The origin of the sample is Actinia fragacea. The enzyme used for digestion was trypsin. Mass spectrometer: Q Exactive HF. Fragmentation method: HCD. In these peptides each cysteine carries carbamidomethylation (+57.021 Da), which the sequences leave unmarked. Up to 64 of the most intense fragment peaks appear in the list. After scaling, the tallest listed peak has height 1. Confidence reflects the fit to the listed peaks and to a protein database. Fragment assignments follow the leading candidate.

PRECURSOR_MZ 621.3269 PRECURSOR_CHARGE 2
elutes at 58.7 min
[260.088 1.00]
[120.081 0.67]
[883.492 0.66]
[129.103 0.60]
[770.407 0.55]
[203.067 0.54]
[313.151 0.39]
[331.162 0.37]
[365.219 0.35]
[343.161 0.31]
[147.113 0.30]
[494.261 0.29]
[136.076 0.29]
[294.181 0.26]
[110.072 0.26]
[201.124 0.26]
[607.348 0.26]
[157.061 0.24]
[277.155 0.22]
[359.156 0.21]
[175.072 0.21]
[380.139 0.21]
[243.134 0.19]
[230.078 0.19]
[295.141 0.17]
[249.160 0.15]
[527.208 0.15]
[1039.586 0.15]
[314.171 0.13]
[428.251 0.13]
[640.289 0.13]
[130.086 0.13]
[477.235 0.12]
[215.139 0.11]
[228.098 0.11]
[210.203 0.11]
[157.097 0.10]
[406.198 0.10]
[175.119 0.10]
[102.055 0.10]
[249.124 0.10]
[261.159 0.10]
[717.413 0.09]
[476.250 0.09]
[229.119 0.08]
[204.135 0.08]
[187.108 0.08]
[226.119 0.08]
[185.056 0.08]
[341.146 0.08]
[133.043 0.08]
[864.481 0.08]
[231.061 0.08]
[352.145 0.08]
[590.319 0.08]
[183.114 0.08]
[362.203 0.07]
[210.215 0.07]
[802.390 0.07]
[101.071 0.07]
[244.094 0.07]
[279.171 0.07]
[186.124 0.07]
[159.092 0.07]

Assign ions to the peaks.
147.113,y_1 +K
294.181,y_2 +F
365.219,y_3 +A
494.261,y_4 +E
607.348,y_5 +I
770.407,y_6 +Y
883.492,y_7 +L
1039.586,y_9 +GV
203.067,b_2 +SD
260.088,b_3 +G
359.156,b_4 +V
129.103,y_1-H2O
130.086,y_1-NH3
277.155,y_2-NH3
476.250,y_4-H2O
477.235,y_4-NH3
590.319,y_5-NH3
185.056,b_2-H2O
341.146,b_4-H2O
175.072,a_2
331.162,a_4
157.097,internal-GV
215.139,internal-IE-CO
243.134,internal-IE
314.171,internal-IEA
406.198,internal-YIE
102.055,imm E
120.081,imm F
136.076,imm Y

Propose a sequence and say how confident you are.
SDGVLYIEAFK, very strong, 99%

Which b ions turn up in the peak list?
b2, b3 and b4.